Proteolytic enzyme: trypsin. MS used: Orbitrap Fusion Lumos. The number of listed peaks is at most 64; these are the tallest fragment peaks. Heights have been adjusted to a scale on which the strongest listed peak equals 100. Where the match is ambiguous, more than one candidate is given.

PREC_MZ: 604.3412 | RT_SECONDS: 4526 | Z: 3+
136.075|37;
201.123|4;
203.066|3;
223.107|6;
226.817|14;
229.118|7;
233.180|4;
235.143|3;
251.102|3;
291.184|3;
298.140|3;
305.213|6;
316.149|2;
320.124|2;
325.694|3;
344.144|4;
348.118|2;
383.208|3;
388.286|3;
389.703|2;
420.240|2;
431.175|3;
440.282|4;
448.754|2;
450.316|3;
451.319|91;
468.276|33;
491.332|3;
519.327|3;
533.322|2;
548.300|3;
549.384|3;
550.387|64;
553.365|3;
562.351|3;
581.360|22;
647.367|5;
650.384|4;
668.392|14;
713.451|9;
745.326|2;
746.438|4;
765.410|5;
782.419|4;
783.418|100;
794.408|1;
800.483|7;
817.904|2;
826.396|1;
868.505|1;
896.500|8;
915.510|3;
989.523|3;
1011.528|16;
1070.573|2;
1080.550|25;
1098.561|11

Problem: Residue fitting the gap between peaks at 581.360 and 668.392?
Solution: A difference of 87.032 is observed; it matches serine (S), residue mass 87.032.

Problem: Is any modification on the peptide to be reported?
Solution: Yes, it has a TMTpro tag on the N-terminus and a TMTpro tag on K10.

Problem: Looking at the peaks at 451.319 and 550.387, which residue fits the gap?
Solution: For a gap of 99.068, the match is valine (V), with residue mass 99.068.

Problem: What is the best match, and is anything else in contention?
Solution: [+304.2071]-YISDIDSYVK[+304.2071], 99%

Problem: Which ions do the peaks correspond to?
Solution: {"136.08": "Imm-Y", "201.12": "int(IS)", "203.07": "int(SD)", "223.11": "int(SY-CO)", "229.12": "int(DI)", "251.10": "int(SY)", "298.14": "int(ISD-H2O)", "305.21": "cleaved tag", "316.15": "int(ISD)", "344.14": "int(DID)", "431.18": "int(SDID)", "440.28": "a1", "451.32": "y1", "468.28": "b1", "550.39": "y2", "553.37": "a2", "581.36": "b2", "650.38": "b3-H2O", "668.39": "b3", "713.45": "y3", "765.41": "b4-H2O", "783.42": "b4", "800.48": "y4", "868.51": "a5", "896.50": "b5", "915.51": "y5", "1011.53": "b6", "1070.57": "a7", "1080.55": "b7-H2O", "1098.56": "b7"}